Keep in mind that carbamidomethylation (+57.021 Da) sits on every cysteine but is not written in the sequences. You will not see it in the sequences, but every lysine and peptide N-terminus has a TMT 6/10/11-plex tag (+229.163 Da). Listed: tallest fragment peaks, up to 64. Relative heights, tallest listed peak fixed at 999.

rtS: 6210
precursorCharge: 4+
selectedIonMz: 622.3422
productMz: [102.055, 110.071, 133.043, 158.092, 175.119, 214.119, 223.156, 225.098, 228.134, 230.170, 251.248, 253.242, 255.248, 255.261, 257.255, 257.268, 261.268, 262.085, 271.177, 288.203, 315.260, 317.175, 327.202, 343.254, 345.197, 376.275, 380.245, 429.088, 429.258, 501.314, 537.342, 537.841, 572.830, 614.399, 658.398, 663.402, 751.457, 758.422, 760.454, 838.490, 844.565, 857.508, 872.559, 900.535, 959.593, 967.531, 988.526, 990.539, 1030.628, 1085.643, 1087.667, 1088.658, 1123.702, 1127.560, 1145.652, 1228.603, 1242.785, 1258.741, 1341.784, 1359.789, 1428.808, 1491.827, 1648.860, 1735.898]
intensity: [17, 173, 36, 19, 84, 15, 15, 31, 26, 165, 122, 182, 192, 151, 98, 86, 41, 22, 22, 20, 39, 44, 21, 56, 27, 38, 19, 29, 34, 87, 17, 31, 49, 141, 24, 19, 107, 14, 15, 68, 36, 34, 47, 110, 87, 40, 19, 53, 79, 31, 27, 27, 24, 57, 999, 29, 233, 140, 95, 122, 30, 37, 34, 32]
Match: DKGLSADITCESHLNVLR
Reliability: 99%
Mods: only the fixed ones | Chemical formula: C100[13C]8H182N28[15N]2O34S | Error: +1.3 ppm | Share of listed intensity explained: 60% | Bonds covered: 15 of 17 | Source protein: Amylo-alpha-1, 6-glucosidase, 4-alpha-glucanotransferase a (A0A3Q2DR60) | Protein's organism: Cyprinodon variegatus | Measured neutral mass: 2485.340 Da
Explained peaks: 102.055 -> imm E; 110.071 -> imm H; 133.043 -> imm C(cam); 158.092 -> y(1)-NH3; 175.119 -> y(1); 214.119 -> int. NV; 225.098 -> int. SH; 228.134 -> int. LN; 230.170 -> whole tag; 262.085 -> int. TC; 271.177 -> y(2)-NH3; 288.203 -> y(2); 327.202 -> int. LNV; 345.197 -> b(1); 380.245 -> b(3)++; 501.314 -> y(4); 614.399 -> y(5); 751.457 -> y(6); 838.490 -> y(7); 844.565 -> a(4); 872.559 -> b(4); 959.593 -> b(5); 967.531 -> y(8); 1030.628 -> b(6); 1127.560 -> y(9); 1145.652 -> b(7); 1228.603 -> y(10); 1258.741 -> b(8); 1341.784 -> b(9)-H2O; 1359.789 -> b(9); 1648.860 -> b(11); 1735.898 -> b(12)

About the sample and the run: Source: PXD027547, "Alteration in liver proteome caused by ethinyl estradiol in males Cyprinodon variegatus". The biological material was derived from Cyprinodon variegatus. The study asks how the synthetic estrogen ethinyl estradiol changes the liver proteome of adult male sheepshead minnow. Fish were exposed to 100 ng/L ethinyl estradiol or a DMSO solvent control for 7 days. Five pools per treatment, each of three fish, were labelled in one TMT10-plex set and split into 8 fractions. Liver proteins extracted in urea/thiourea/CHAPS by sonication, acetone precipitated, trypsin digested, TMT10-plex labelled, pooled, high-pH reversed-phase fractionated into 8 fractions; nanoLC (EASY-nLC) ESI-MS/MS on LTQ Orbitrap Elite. The sample: run type: fraction series; material: liver; sex: male; TMT mix: 5 ethinyl estradiol 100 ng/L pools and 5 solvent control (DMSO) pools; time: 7 days exposure. Peptides were produced with trypsin as the protease. These spectra were measured on LTQ Orbitrap Elite.